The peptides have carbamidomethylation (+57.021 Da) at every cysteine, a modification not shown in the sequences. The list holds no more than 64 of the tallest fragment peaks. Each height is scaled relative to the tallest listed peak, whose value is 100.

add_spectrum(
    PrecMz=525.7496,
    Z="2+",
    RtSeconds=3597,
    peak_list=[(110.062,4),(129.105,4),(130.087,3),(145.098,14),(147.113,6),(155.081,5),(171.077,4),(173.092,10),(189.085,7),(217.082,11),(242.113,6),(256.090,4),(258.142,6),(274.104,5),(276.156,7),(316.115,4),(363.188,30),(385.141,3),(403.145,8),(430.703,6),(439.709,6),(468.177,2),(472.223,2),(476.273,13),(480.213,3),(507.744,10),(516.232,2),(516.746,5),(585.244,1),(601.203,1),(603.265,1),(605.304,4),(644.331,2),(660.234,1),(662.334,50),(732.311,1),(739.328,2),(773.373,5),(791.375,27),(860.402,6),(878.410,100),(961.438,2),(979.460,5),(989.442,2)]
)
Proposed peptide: ATSEGEISEK
Confidence: secure
Modifications: none
Molecular formula: C42H71N11O20
Matched intensity: 88%
Bonds covered: 8 of 9
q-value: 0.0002
Residues the ladder does not order: G5-E6
Fragment ions: y_1+ at 147.113, y_2+ at 276.156, y_3+ at 363.188, y_4+ at 476.273, y_6+ at 662.334, y_7+ at 791.375, y_8+ at 878.410, y_8++ at 439.709, y_9+ at 979.460, b_2+ at 173.092, y_1-NH3+ at 130.087, y_2-H2O+ at 258.142, y_6-H2O+ at 644.331, y_7-H2O+ at 773.373, y_8-H2O+ at 860.402, y_8-H2O++ at 430.703, y_9-H2O+ at 961.438, b_2-H2O+ at 155.081, b_3-H2O+ at 242.113, a_2+ at 145.098, parent-H2O++ at 516.746, internal TS-H2O at 171.077, internal TS at 189.085, internal SE at 217.082, internal SEG at 274.104, internal EGE at 316.115, internal SEGE at 403.145

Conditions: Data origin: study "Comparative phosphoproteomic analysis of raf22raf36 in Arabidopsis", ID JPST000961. The origin of the sample is Arabidopsis thaliana. Phosphopeptide-enriched protein digests from Arabidopsis plants analysed by LC-MS/MS on a TripleTOF 5600. Enzyme: trypsin. Run on TripleTOF 5600.